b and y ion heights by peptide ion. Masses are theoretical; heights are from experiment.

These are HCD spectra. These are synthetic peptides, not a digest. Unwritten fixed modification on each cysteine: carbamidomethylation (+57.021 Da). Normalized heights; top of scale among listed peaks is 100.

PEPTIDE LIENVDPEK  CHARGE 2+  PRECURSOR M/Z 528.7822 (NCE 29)
147.113	3 "y1"
227.175	26 "b2"
276.155	1 "y2"
356.218	3 "b3"
373.208	46 "y3"
472.240	3 "y8(2+)"
488.235	11 "y4"
569.329	1 "b5"
587.304	6 "y5"
701.346	20 "y6"
830.389	100 "y7"
943.473	13 "y8"

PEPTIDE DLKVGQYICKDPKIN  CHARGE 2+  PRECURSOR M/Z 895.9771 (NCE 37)
133.061	12 "y1"
229.118	15 "b2"
246.145	23 "y2"
357.213	31 "b3"
374.240	22 "y3"
456.282	70 "b4"
471.293	100 "y4"
513.303	11 "b5"
586.320	5 "y5"
641.362	9 "b6"
668.340	5 "y11(2+)"
714.414	7 "y6"
773.408	6 "b13(2+)"
804.425	12 "b7"
838.464	5 "y14(2+)"
874.445	10 "y7"
917.509	6 "b8"
1150.593	5 "y9"
1205.635	9 "b10"
1320.662	15 "b11"
1335.673	7 "y11"

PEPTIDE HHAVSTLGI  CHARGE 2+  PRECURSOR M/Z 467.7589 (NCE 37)
132.102	60 "y1"
189.123	64 "y2"
223.119	5 "b4(2+)"
266.635	3 "b5(2+)"
275.125	100 "b2"
302.207	2 "y3"
317.159	1 "b6(2+)"
346.162	37 "b3"
445.231	44 "b4"
532.263	9 "b5"
633.310	18 "b6"
746.394	2 "b7"
803.416	4 "b8"

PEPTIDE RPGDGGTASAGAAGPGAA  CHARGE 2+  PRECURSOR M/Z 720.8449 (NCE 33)
161.092	13 "y2"
254.161	7 "b2"
315.166	11 "y4"
372.188	4 "y5"
426.210	27 "b4"
435.707	5 "b10(2+)"
443.225	31 "y6"
464.218	27 "b11(2+)"
499.736	28 "b12(2+)"
514.262	5 "y7"
540.253	3 "b6"
563.765	3 "b14(2+)"
571.283	5 "y8"
612.292	2 "b15(2+)"
640.803	21 "b16(2+)"
641.300	16 "b7"
642.321	2 "y9"
676.321	8 "b17(2+)"
712.337	29 "b8"
799.369	12 "b9"
800.390	4 "y11"
870.406	28 "b10"
927.428	31 "b11"
998.465	100 "b12"
1069.502	9 "b13"
1126.524	7 "b14"
1280.598	7 "b16"

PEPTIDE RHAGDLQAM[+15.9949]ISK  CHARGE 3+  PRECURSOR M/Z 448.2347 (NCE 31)
147.113	7 "y1"
147.587	4 "b2(2+)"
183.106	7 "b3(2+)"
211.617	10 "b4(2+)"
234.145	20 "y2"
269.130	86 "b5(2+)"
294.167	16 "b2"
325.672	10 "b6(2+)"
347.229	11 "y3"
365.204	4 "b3"
389.701	16 "b7(2+)"
422.226	7 "b4"
425.220	9 "b8(2+)"
494.264	9 "y4"
498.738	4 "b9(2+)"
537.253	100 "b5"
565.301	37 "y5"
650.337	28 "b6"
693.360	16 "y6"
778.395	4 "b7"
806.444	3 "y7"
849.433	2 "b8"
996.468	1 "b9"

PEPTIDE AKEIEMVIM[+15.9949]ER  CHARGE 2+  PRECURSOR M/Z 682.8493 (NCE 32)
175.119	22 "y1"
200.139	97 "b2"
304.162	6 "y2"
329.182	76 "b3"
442.266	30 "b4"
451.197	11 "y3"
564.281	34 "y4"
571.309	15 "b5"
647.331	43 "y10(2+)"
663.349	32 "y5"
702.349	8 "b6"
794.390	66 "y6"
801.417	7 "b7"
914.502	3 "b8"
923.432	100 "y7"
1036.517	76 "y8"
1165.559	86 "y9"

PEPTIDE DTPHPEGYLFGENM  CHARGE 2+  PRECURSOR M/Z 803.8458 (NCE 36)
150.058	34 "y1"
217.082	6 "b2"
264.101	100 "y2"
314.135	2 "b3"
393.144	3 "y3"
450.165	8 "y4"
451.194	56 "b4"
505.733	5 "b9(2+)"
548.246	3 "b5"
597.234	5 "y5"
607.777	4 "b11(2+)"
672.299	1 "b12(2+)"
677.289	10 "b6"
710.318	1 "y6"
734.310	12 "b7"
897.374	49 "b8"
1010.458	69 "b9"
1157.526	26 "b10"
1214.548	14 "b11"
1343.590	8 "b12"

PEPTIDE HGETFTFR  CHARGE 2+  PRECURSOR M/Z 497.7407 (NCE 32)
175.119	10 "y1"
195.088	26 "b2"
322.187	2 "y2"
324.130	6 "b3"
423.235	3 "y3"
425.178	2 "b4"
570.303	6 "y4"
572.246	2 "b5"
671.351	20 "y5"
673.294	3 "b6"
800.394	24 "y6"
857.415	100 "y7"